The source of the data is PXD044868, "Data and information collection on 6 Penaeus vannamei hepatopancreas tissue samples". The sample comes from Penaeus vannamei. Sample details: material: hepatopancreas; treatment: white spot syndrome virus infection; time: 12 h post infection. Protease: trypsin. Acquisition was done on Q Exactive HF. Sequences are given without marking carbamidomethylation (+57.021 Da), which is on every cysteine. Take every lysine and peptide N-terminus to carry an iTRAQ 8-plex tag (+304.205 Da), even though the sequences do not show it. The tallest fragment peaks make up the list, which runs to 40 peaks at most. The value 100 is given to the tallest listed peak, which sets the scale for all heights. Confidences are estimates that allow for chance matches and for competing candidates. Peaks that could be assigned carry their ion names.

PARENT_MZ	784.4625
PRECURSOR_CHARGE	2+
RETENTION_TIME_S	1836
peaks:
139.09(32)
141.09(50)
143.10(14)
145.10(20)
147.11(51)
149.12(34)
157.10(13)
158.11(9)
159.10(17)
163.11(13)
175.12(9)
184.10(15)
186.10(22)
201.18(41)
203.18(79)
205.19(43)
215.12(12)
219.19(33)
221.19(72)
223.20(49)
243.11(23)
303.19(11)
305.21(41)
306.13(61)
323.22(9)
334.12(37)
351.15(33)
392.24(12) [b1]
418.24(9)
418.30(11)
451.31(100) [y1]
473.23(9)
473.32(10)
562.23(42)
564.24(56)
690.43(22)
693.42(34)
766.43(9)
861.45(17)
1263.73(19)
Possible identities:
- SLQQLQDK | 0.90
PTMs: only the fixed ones; Molecular formula: C54[13C]14H118N18[15N]2O21; Matched intensity: 9%; Bond coverage: 2 of 7; Source protein: Putative hemocytin (C7M84_019118, A0A3R7P7D5); Location: 1408-1415; Order not shown by the fragments: L2-D7